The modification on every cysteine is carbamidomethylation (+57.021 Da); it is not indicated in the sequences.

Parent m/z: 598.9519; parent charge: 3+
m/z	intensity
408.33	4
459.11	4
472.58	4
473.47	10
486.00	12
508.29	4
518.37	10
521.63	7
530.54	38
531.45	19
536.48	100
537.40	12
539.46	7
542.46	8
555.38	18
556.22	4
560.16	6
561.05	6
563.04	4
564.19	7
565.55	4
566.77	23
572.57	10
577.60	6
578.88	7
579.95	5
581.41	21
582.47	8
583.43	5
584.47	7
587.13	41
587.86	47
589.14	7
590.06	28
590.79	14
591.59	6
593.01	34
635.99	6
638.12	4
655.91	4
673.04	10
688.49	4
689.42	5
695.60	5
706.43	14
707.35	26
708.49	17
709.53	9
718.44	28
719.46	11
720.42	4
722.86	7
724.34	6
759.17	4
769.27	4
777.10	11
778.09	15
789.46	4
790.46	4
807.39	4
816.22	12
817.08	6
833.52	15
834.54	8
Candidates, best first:
- QNHAASDTHDPIFVDK (firm, 99%)
Modifications: none | Error: +0.3 ppm | Bonds covered: 8 of 15 | Measured neutral mass: 1793.834 Da | Stretches of unproven order: Q1-N2, H3-A4, A5-D7, F13-K16
Ions assigned: [(508.29, "y4"), (718.44, "y6"), (833.52, "y7"), (486.00, "y8++"), (536.48, "y9++"), (673.04, "y12++"), (777.10, "y14++"), (724.34, "b7"), (587.86, "b11++"), (707.35, "b7-NH3"), (593.01, "prec-H2O+++"), (719.46, "y6 iso1"), (834.54, "y7 iso1")]

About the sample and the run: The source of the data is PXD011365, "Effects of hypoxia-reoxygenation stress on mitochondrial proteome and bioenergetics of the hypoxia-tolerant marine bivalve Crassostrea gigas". Sample organism: Magallana gigas. Recorded for this sample: material: gill mitochondria; extract: phosphoprotein-enriched mitochondrial proteins. Cleaved with trypsin. Fragment masses are of low resolution, good to about 0.5 m/z.